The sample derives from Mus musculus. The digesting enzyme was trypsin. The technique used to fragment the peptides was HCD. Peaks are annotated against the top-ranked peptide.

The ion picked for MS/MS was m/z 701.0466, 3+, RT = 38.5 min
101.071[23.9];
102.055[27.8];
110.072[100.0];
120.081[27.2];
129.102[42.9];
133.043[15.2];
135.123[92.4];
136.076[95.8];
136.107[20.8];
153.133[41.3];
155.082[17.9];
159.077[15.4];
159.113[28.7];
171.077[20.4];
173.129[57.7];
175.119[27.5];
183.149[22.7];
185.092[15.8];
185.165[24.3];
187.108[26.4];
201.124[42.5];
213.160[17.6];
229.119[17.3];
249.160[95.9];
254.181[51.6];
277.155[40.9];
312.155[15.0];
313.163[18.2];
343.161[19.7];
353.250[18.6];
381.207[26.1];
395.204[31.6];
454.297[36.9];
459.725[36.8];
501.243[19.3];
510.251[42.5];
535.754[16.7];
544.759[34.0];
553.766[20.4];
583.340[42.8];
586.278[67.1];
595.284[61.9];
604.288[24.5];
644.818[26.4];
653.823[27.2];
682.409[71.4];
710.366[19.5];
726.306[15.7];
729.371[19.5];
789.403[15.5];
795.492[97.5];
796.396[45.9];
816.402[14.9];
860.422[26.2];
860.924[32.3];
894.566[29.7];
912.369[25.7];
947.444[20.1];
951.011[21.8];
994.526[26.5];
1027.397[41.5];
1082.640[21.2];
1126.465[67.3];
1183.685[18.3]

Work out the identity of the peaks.
y1 +K[Label:13C(6)] 153.133, y2 +T 254.181, y3 +V 353.250, y4 +T 454.297, y5 +E 583.340, y6 +V 682.409, y7 +L 795.492, y8 +V 894.566, y10 +ST 1082.640, y11 +T 1183.685, y18^2 951.011, y19^2 +S 994.526, b2 +LS 201.124, b8 789.403, b8^2 395.204, b9^2 +E 459.725, b10^2 +T 510.251, b11^2 +S 553.766, b12^2 +T 604.288, b13^2 +V 653.823, b14^2 +L 710.366, y1-H2O 135.123, y1-NH3 136.107, b10-H2O^2 501.243, b11-H2O^2 544.759, b12-H2O^2 595.284, b13-H2O^2 644.818, a2 173.129, internal VL-CO 185.165, internal VL 213.160, internal VE 229.119, immonium E 102.055, immonium H 110.072

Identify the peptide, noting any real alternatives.
LSGGHSLHETSTVLVETVTK[Label:13C(6)]
Certainty: confident

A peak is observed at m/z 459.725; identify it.
The signal at m/z 459.725 corresponds to b9^2, namely the first 9 residues (LSGGHSLHE), charge 2+.

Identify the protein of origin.
Filamin-C (Flnc, Q8VHX6), residues 2598 to 2617.